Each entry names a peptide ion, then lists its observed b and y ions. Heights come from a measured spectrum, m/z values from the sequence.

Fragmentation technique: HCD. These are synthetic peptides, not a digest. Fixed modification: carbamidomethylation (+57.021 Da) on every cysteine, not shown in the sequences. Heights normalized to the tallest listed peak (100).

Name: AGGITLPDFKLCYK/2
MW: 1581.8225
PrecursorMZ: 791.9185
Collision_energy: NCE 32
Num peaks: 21
129.066 2 b2
147.113 4 y1
186.087 11 b3
299.171 9 b4
310.176 6 y2
400.219 19 b5
470.207 14 y3
487.244 1 y7++
513.303 5 b6
535.771 22 y8++
583.291 18 y4
592.313 4 y9++
642.836 2 y10++
711.386 7 y5
727.889 1 y12++
858.454 20 y6
973.481 6 y7
1070.534 100 y8
1113.630 1 b11
1183.618 15 y9
1284.666 19 y10

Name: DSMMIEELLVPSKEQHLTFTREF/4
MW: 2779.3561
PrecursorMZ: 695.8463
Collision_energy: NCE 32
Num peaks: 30
166.086 13 y1
203.066 10 b2
226.119 1 y3++
334.107 12 b3
465.147 4 b4
525.772 3 y8++
540.611 10 y13+++
552.278 3 y4
573.634 2 y14+++
589.801 1 y9++
649.023 2 y16+++
692.037 2 y17+++
699.346 4 y5
718.370 3 y11++
735.051 3 y18+++
761.886 5 y12++
772.746 10 y19+++
800.394 15 y6
810.412 100 y13++
816.426 5 y20+++
859.947 29 y14++
860.106 1 y21+++
913.478 5 y7
916.489 16 y15++
973.031 8 y16++
1037.552 5 y17++
1050.537 3 y8
1102.073 6 y18++
1178.595 2 y9
1307.638 2 y10

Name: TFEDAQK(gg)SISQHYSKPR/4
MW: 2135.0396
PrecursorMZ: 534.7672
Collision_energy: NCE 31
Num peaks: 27
175.119 19 y1
249.123 35 b2
272.172 10 y2
325.685 3 y5++
378.166 4 b3
394.214 17 y6++
400.267 4 y3
458.243 6 y7++
482.260 11 y11+++
487.299 24 y4
493.193 4 b4
501.759 45 y8++
524.946 3 y12+++
548.625 19 y13+++
558.301 28 y9++
586.968 24 y14+++
601.817 100 y10++
629.982 33 y15+++
650.362 25 y5
679.005 29 y16+++
692.289 5 b6
722.886 51 y11++
786.916 10 y12++
787.421 17 y6
822.434 14 y13++
879.948 14 y14++
1002.512 5 y8

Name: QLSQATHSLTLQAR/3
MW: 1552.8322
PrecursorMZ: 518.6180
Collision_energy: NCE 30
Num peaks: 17
175.119 18 y1
242.150 18 b2
246.156 7 y2
329.182 4 b3
374.215 21 y3
463.264 37 y8++
487.299 29 y4
513.788 14 y9++
549.307 42 y10++
588.346 67 y5
613.336 14 y11++
656.852 100 y12++
701.430 27 y6
713.394 13 y13++
788.462 62 y7
925.521 13 y8
1026.569 2 y9

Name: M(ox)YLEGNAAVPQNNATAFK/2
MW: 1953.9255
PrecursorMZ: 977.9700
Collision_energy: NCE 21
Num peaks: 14
294.181 3 y2
311.106 3 b2
424.190 5 b3
553.233 4 b4
795.334 7 b7
822.921 2 y16++
866.371 9 b8
965.440 32 b9
990.500 100 y9
1089.569 10 y10
1160.606 11 y11
1231.643 6 y12
1402.707 8 y14
1531.750 6 y15

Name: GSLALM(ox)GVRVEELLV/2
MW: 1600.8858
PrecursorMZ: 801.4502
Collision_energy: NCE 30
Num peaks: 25
118.086 8 y1
231.170 71 y2
258.145 26 b3
329.182 47 b4
442.266 19 b5
451.250 16 b9++
500.784 10 b10++
565.305 37 b11++
589.301 13 b6
629.827 91 b12++
646.323 4 b7
672.881 7 y12++
686.369 22 b13++
745.391 16 b8
857.509 22 y7
901.492 24 b9
1000.561 18 b10
1013.599 31 y9
1129.603 23 b11
1160.634 27 y10
1258.646 100 b12
1273.718 23 y11
1344.755 15 y12
1371.730 89 b13
1484.814 7 b14

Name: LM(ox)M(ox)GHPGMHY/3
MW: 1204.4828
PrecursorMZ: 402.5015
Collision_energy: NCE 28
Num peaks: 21
182.081 34 y1
261.127 9 b2
301.625 8 b5++
302.631 73 y5++
319.140 26 y2
371.160 9 y6++
378.662 9 b7++
399.671 8 y7++
408.162 2 b3
444.182 3 b8++
450.181 6 y3
465.184 10 b4
473.189 44 y8++
507.202 22 y4
512.712 4 b9++
546.707 59 y9++
602.242 10 b5
604.255 100 y5
741.314 3 y6
798.335 15 y7
887.357 4 b8